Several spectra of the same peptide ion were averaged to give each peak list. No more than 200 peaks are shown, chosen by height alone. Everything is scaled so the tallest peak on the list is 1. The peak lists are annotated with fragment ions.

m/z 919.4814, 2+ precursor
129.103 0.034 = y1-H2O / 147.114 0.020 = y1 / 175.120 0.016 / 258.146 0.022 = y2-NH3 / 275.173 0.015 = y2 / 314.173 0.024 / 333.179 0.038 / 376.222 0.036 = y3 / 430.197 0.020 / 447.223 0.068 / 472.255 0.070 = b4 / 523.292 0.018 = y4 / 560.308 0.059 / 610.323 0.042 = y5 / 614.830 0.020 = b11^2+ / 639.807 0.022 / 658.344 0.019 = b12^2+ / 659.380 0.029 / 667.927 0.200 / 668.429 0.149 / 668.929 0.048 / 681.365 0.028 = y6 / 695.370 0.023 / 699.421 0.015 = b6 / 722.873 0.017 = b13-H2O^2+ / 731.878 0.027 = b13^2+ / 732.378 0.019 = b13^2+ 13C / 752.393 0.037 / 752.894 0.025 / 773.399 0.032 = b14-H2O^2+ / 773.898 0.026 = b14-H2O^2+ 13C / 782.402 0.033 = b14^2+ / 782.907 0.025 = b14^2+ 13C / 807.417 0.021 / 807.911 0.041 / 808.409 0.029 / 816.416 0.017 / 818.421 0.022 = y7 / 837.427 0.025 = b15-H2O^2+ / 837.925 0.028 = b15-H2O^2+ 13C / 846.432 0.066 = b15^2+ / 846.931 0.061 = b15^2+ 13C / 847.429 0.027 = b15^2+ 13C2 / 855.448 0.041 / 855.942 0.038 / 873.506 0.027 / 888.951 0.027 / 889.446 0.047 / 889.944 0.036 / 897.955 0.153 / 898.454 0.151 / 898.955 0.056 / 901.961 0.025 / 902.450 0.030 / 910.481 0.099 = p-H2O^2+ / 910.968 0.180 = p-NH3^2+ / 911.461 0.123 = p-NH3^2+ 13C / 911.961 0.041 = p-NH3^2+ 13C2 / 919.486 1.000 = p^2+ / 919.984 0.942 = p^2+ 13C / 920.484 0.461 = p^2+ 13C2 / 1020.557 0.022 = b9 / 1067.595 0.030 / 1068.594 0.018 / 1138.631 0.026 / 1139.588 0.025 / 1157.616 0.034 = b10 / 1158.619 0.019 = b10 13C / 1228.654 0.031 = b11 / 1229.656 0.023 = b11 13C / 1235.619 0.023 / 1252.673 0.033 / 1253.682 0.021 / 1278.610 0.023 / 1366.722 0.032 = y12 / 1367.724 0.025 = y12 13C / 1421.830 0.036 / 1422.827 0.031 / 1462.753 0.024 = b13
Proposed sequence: SRLDKVSSFHASFTQK, confident, 99%
Calculated mass: 1836.9482 Da; Intensity explained: 68%; Bond coverage: 9 of 15; Species: Escherichia coli; Residues whose order the peaks leave open: S1-D4, K5-V6, S7-F9

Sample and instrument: The sample comes from Escherichia coli. Which fragmentation method? HCD.